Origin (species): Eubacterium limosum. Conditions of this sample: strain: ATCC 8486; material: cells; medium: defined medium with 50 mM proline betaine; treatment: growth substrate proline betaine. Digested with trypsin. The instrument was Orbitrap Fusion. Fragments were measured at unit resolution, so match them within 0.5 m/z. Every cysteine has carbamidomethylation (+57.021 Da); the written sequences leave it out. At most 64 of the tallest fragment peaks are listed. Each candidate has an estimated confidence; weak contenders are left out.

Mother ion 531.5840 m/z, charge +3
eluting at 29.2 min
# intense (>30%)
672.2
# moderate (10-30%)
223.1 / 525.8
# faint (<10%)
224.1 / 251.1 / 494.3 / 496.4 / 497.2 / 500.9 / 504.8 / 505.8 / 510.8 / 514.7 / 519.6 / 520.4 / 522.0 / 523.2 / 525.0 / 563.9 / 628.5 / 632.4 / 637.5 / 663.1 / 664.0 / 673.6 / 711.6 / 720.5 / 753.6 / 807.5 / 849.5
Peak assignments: y10++ at 628.5; y11++ +S at 672.2; b2 +SY at 251.1; a2 at 223.1; precursor-H2O+++ at 525.8
Best candidate: SYSEYAFLFNHSK - 0.90
Monoisotopic mass: 1591.7307 Da
Precursor error: -0.3 ppm
Bond coverage: 2 of 12
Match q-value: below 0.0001
Neutral mass: 1591.730 Da